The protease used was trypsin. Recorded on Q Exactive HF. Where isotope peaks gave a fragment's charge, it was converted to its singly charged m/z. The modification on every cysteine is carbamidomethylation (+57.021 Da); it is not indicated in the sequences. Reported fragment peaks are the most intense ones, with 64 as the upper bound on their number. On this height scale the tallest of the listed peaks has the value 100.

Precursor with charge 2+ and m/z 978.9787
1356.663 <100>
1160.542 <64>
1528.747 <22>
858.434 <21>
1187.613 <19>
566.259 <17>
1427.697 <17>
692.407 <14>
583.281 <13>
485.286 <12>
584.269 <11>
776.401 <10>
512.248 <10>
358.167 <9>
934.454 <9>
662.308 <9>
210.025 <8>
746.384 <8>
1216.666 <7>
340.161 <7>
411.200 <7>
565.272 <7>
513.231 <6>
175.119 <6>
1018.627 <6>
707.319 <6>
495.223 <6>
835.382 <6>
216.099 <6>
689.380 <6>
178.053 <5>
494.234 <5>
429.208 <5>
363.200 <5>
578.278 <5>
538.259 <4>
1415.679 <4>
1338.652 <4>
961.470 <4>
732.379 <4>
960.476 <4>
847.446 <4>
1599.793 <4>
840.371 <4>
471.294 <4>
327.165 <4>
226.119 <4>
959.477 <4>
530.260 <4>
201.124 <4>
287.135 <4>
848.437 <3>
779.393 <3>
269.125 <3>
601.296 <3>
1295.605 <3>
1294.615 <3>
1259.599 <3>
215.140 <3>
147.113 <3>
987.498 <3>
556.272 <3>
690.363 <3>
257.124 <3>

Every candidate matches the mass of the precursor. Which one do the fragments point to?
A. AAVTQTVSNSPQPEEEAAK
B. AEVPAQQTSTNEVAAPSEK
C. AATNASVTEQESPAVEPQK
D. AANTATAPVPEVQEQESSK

Selected: D, AANTATAPVPEVQEQESSK.

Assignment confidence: 99%
Interpreted peaks: {"147.11": "y_1", "578.28": "y_5", "707.32": "y_6", "835.38": "y_7", "934.45": "y_8", "1160.54": "y_10", "1259.60": "y_11", "1356.66": "y_12", "1427.70": "y_13", "1528.75": "y_14", "1599.79": "y_15", "257.12": "b_3", "358.17": "b_4", "429.21": "b_5", "530.26": "b_6", "601.30": "b_7", "1338.65": "y_12-H2O", "340.16": "b_4-H2O", "411.20": "b_5-H2O", "512.25": "b_6-H2O", "513.23": "b_6-NH3", "583.28": "b_7-H2O", "584.27": "b_7-NH3", "779.39": "b_9-H2O", "216.10": "int. NT", "269.13": "int. ANT-H2O", "287.14": "int. ANT"}